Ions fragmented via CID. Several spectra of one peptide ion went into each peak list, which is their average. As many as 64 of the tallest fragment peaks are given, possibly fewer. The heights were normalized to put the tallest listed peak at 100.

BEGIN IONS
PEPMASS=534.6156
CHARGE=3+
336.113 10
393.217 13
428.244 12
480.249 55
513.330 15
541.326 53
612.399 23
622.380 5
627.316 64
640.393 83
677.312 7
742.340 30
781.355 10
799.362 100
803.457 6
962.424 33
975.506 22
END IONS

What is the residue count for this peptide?
Its length is 14 residues.

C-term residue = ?
Arginine, written R.

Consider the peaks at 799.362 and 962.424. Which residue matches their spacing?
The two peaks differ by 163.062; this matches tyrosine (Y), residue mass 163.063.

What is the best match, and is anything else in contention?
* KLEGLVYGDFSFAR	confident

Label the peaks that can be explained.
799.362 -> y7, 640.393 -> b6, 627.316 -> y5, 480.249 -> y4, 541.326 -> b5, 962.424 -> y8, 742.340 -> y6, 612.399 -> a6, 975.506 -> b9, 513.330 -> a5, 393.217 -> y3, 428.244 -> b4, 781.355 -> y7-H2O, 336.113 -> internal YGD, 803.457 -> b7, 622.380 -> b6-H2O

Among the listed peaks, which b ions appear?
b4, b5, b6, b7 and b9.